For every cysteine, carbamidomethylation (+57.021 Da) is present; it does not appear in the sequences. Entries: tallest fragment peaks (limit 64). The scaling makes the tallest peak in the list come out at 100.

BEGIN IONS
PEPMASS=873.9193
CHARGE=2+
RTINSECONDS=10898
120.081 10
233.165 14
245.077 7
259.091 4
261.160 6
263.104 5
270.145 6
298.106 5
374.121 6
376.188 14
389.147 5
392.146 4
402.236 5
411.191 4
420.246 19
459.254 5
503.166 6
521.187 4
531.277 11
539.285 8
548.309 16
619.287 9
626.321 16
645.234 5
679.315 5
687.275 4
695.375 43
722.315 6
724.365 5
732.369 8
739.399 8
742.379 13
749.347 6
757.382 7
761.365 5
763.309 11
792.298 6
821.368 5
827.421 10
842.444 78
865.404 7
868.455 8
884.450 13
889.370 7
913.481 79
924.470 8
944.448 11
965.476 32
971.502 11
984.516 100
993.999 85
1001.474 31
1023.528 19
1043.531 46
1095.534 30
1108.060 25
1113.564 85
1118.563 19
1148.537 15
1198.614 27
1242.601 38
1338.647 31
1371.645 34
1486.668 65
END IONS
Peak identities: 120.081 (imm F), 233.165 (a2), 245.077 (DE internal), 259.091 (EE internal), 261.160 (b2), 263.104 (FD internal), 374.121 (DEE internal), 376.188 (b3), 392.146 (FDE internal), 402.236 (y4-H2O), 420.246 (y4), 503.166 (DEEE internal), 521.187 (FDEE internal), 531.277 (y5-NH3), 548.309 (y5), 695.375 (y6), 763.309 (b6), 842.444 (y7), 865.404 (prec-NH3^2), 913.481 (y8), 984.516 (y9), 1095.534 (y10-H2O), 1113.564 (y10), 1242.601 (y11), 1371.645 (y12), 1486.668 (y13)
Peptide call: LFDEEEAAFFQSSVK
Est. probability: 99%
Could also be: none in contention
Molecular formula: C80H115N17O27; Calculated mass: 1745.8148 Da; Error: +5.3 ppm; Backbone bonds with an ion: 10 of 14; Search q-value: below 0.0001; Taxon: Toxoplasma gondii; Observed mass: 1745.824 Da; Residues the ladder does not order: L1-F2, S12-K15

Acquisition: Organisms in this study: Homo sapiens and Toxoplasma gondii RH. Sample conditions: strain: RH AP2XII-1 mAID / AP2XI-2 mAID; material: infected human foreskin fibroblast cells; genotype: AP2XII-1 and AP2XI-2 conditional double knockdown (auxin-inducible degron); treatment: indole-3-acetic acid (AP2 depletion); time: 48 h; medium: DMEM with 10% fetal bovine serum. The peptides come from proteins digested with trypsin. Analysis was carried out on Q Exactive HF.